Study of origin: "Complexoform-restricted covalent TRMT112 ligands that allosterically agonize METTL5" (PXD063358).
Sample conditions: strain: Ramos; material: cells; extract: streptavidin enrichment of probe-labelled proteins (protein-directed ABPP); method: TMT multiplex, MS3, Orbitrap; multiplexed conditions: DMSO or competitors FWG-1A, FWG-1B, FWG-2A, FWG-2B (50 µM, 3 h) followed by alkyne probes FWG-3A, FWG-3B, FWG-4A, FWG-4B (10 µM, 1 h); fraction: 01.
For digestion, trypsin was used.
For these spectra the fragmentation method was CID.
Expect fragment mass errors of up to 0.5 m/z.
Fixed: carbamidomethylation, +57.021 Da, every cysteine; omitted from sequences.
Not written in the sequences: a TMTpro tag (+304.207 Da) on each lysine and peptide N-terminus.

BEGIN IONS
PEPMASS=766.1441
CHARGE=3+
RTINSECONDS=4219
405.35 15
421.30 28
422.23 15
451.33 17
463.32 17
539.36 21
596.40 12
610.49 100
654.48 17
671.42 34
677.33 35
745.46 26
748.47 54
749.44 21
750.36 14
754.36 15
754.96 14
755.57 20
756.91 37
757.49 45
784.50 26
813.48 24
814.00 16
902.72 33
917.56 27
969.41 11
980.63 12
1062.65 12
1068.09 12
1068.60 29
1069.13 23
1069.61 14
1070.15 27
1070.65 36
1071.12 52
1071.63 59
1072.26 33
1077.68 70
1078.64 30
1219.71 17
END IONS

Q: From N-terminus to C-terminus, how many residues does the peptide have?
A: Number of residues: 13.

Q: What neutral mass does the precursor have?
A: Taking the proton mass 1.00728 off the m/z and then multiplying by 3 gives 2295.410 Da.

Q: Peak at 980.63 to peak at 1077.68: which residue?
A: The peaks are 97.05 apart, matching proline (P) with residue mass 97.05.

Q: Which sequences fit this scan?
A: GTPINKPPVLGYK
Assignment confidence: 99%

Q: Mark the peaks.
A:
451.33 y1 +K
671.42 y3 +GY
784.50 y4 +L
980.63 y6 +PV
1077.68 y7 +P
539.36 y7^2+
755.57 y8^2+ +K
917.56 y11^2+ +PIN
463.32 b2 +GT
1219.71 b6
610.49 b6^2+
756.91 b9^2+ +PPV
813.48 b10^2+ +L
596.40 y2-H2O
654.48 y3-NH3
1078.64 y7 isotope

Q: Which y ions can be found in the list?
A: y1, y3, y4, y6, y7, y8 and y11.

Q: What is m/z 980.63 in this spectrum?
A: m/z 980.63 corresponds to y6, i.e. the last 6 residues (PVLGYK), charge 1+.

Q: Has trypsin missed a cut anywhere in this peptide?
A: Zero.